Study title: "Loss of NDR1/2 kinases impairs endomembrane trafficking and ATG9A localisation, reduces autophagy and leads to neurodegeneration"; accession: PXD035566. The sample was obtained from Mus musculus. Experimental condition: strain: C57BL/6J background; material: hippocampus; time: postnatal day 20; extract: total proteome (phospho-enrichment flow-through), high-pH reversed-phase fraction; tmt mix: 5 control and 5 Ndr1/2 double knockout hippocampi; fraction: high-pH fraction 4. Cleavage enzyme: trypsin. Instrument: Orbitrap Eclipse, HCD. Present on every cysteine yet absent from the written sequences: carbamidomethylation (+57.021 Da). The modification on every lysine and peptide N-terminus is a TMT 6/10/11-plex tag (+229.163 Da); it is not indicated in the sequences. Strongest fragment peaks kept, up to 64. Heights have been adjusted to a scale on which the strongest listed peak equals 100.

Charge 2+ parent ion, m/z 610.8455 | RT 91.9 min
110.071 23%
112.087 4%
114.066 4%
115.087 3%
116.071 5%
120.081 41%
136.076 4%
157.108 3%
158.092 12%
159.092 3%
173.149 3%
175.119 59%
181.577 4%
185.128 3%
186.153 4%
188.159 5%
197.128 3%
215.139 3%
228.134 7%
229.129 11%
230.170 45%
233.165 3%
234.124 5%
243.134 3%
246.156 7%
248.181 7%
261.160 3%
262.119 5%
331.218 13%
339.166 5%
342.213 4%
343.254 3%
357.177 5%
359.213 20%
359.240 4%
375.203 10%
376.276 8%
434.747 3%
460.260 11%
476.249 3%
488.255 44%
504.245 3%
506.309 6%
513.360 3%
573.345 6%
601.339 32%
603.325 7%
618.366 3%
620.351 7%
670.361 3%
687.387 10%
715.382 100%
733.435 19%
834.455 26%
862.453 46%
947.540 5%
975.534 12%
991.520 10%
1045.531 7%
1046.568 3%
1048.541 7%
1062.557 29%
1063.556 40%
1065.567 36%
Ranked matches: {"EELNFLAR": "very high"}
Elemental formula: C52[13C]4H90N13[15N]O16; Theoretical neutral mass: 1219.6764 Da; Matched intensity: 73%; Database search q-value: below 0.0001; Source protein: Protein OSCP1 (Oscp1, Q8BHW2); Protein positions: 284-291; Taxon: Mus musculus; Precursor neutral mass: 1219.676 Da; Stretches of unproven order: none
Annotation:
715.38,b4
175.12,y1
862.45,b5
230.17,whole tag
488.26,b2
120.08,immonium F
601.34,b3
834.46,a5
359.21,b1
733.44,y6
331.22,a1
158.09,y1-NH3
975.53,b6
460.26,a2
229.13,y2-NH3
687.39,a4
375.20,internal LNF
603.33,y5-NH3
246.16,y2
620.35,y5
228.13,internal LN
573.35,a3
506.31,y4
234.12,internal NF-CO
357.18,internal ELN
262.12,internal NF
339.17,internal ELN-H2O
947.54,a6
342.21,y3-NH3
359.24,y3
112.09,immonium R-NH3
1046.57,b7
185.13,internal LA
504.25,internal ELNF
261.16,internal FL
233.17,internal FL-CO
243.13,internal EL
157.11,y1-H2O
215.14,internal EL-CO